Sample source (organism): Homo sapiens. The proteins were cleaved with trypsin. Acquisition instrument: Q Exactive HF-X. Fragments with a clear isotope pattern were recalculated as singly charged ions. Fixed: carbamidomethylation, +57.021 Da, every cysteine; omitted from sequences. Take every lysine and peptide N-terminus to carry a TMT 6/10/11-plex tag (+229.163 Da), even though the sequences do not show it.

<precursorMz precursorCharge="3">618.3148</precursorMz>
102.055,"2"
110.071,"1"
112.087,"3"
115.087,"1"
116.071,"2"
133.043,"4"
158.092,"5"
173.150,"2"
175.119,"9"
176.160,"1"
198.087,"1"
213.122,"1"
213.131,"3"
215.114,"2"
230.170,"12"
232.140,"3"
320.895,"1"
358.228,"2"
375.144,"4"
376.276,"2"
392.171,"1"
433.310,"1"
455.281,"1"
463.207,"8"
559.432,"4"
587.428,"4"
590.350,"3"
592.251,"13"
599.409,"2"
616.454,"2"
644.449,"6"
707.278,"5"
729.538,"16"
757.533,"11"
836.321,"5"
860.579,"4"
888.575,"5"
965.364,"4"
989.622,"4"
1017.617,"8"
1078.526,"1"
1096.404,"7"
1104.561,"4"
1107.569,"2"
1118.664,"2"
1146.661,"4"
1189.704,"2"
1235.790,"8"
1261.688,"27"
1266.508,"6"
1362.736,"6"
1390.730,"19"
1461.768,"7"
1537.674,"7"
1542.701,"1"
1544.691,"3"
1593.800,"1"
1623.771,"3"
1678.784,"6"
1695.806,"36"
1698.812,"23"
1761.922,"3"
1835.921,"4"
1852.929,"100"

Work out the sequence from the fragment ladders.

Neutral mass 1851.923 Da (precursor m/z 618.3148, 3+).

Reading from the C-terminal end, the y series starts at water plus a proton (19.018):
y1 175.119: +156.101 = R
y2 232.140: +57.021 = G
y3 392.171: +160.031 = C(+57.02)
y4 463.207: +71.036 = A
y5 592.251: +129.044 = E
y6 707.278: +115.027 = D
y7 836.321: +129.043 = E
y8 965.364: +129.043 = E
y9 1096.404: +131.040 = M
y11 1266.508: +170.104 = a gap (could be A + V, or G + L/I, in either order)
Between the last y ion and the whole peptide (MH+): 586.42 = K(+229.16) with the terminal +229.16

Series: b; read from: N-terminus; start: a proton (1.007):
b1 587.428: +586.421 = K(+229.16) with the terminal +229.16
b2 644.449: +57.021 = G
b3 757.533: +113.084 = L/I
b4 888.575: +131.042 = M
b5 1017.617: +129.042 = E
b6 1146.661: +129.044 = E
b7 1261.688: +115.027 = D
b8 1390.730: +129.042 = E
b9 1461.768: +71.038 = A
Subtract the last b ion from the whole peptide (MH+, less water): 373.15 = a stretch that the mass alone does not identify

For the matched peptide, KGIMEEDEACGR, the calculated mass is 1851.922 Da. Telling L from I takes more than these masses.

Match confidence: firm
Annotated peaks:
ion	m/z
imm(E)	102.055
imm(R-NH3)	112.087
imm(C(cam))	133.043
y1-NH3	158.092
y1	175.119
y2-NH3	215.114
tag ion	230.170
y2	232.140
y3-NH3	375.144
y3	392.171
y4	463.207
a1	559.432
b1	587.428
y5	592.251
a2	616.454
b2	644.449
y6	707.278
a3	729.538
b3	757.533
y7	836.321
a4	860.579
b4	888.575
y8	965.364
a5	989.622
b5	1017.617
y9	1096.404
a6	1118.664
b6	1146.661
b7	1261.688
y11	1266.508
a8	1362.736
b8	1390.730
b9	1461.768
precursor	1852.929